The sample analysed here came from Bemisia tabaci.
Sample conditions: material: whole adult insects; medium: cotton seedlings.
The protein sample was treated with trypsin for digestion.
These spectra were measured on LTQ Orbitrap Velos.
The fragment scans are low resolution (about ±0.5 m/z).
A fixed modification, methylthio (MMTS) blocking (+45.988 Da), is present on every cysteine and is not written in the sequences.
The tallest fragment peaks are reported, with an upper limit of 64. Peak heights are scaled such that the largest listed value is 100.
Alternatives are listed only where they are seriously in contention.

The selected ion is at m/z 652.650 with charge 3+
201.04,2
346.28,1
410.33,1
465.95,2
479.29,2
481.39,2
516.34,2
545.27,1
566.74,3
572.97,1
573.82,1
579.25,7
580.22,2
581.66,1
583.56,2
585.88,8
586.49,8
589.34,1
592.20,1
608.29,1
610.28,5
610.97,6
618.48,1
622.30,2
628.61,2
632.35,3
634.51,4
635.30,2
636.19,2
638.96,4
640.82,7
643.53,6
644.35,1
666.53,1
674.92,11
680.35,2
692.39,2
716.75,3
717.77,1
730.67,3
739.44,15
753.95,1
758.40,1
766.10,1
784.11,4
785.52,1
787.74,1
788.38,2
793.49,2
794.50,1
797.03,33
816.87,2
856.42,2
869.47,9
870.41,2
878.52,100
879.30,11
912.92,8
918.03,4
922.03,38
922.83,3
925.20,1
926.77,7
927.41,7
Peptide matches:
1) LSYDEESTTHTLYIQR: 99%
PTMs: none | Calculated monoisotopic mass: 1954.9272 Da | Bonds covered: 9 of 15 | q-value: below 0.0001 | Measured neutral mass: 1954.928 Da | Residues the ladder does not order: T8-H10, T11-L12, Y13-R16
Fragment annotation: 579.25 [y4], 793.49 [y6], 566.74 [y9²⁺], 610.28 [y10²⁺], 674.92 [y11²⁺], 739.44 [y12²⁺], 797.03 [y13²⁺], 878.52 [y14²⁺], 585.88 [y14³⁺], 922.03 [y15²⁺], 869.47 [y14-H2O²⁺], 912.92 [y15-H2O²⁺], 580.22 [y4+i], 794.50 [y6+i]